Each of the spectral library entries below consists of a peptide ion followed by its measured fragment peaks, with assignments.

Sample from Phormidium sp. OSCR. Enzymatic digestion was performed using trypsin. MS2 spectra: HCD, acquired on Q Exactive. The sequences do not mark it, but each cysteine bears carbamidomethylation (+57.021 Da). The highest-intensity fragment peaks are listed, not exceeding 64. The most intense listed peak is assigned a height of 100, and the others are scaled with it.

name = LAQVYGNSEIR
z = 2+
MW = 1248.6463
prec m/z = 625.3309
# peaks
838.404 : 100 "y7"
313.186 : 60 "b3"
675.340 : 59 "y6"
101.071 : 56 "Q immonium"
937.473 : 42 "y8"
185.128 : 26 "b2"
136.076 : 25 "Y immonium"
157.134 : 21 "a2"
200.139 : 19 "QV-CO internal"
175.119 : 18 "y1"
524.263 : 16 "y9-H2O++"
288.203 : 14 "y2"
200.102 : 14 "AQ internal"
185.165 : 12
618.320 : 11 "y5"
228.134 : 10 "QV internal"
504.279 : 9 "y4"
183.113 : 9
412.255 : 9 "b4"
213.159 : 7
384.260 : 7 "a4"
1065.530 : 6 "y9"
299.171 : 6 "AQV internal"
182.129 : 6
129.066 : 6
93.157 : 6
129.102 : 6
120.081 : 5
1048.497 : 5 "y9-NH3"
143.118 : 5
210.124 : 5
616.801 : 5
419.154 : 4
821.374 : 4 "y7-NH3"
658.314 : 4 "y6-NH3"
1036.469 : 4
158.092 : 4 "y1-NH3"
419.706 : 4 "y7++"
216.098 : 4
110.071 : 3
199.180 : 3
483.236 : 3
374.172 : 3
147.112 : 3
706.359 : 3
217.081 : 3 "SE internal"
171.112 : 3
202.155 : 3
104.164 : 3
96.904 : 2
211.108 : 2
245.076 : 2
975.499 : 2
198.087 : 2
834.410 : 2
195.076 : 2
215.138 : 2
259.074 : 2
102.055 : 2 "E immonium"
272.171 : 2
1149.510 : 2
417.248 : 2 "y3"
419.245 : 2
327.166 : 1
Match probability: 99%

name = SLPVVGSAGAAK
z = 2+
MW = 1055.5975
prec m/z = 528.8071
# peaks
86.097 : 100 "L/I immonium"
660.367 : 100 "y8"
169.133 : 87
197.128 : 82
173.128 : 66 "a2"
120.081 : 62
428.748 : 46 "y10++"
561.298 : 44 "y7"
136.076 : 42
110.071 : 38
175.119 : 38
129.102 : 36 "y1-H2O"
201.123 : 36 "b2"
219.149 : 24
84.045 : 22
497.319 : 21
157.133 : 21
856.490 : 20 "y10"
84.081 : 20 "K-NH3 immonium"
152.070 : 16
185.128 : 16
556.163 : 14
296.195 : 13 "PVV internal"
759.438 : 13 "y9"
377.197 : 12
500.263 : 12
349.164 : 11
101.071 : 11
102.055 : 10
147.113 : 10 "y1"
221.128 : 10
171.112 : 9
283.144 : 8
573.333 : 8
210.025 : 8
578.288 : 7
732.388 : 7
324.144 : 7
74.061 : 7
147.076 : 7
104.071 : 6
96.903 : 6
229.116 : 6
73.375 : 5
620.319 : 4
178.053 : 4
519.259 : 4
555.164 : 4
158.093 : 4
215.139 : 4
87.056 : 4
504.277 : 4 "y6"
593.339 : 4
92.017 : 4
296.149 : 4
619.304 : 4
797.422 : 4
244.165 : 4
143.118 : 4
554.161 : 4
247.142 : 4
516.243 : 4
232.140 : 3
345.143 : 3
Match probability: 99%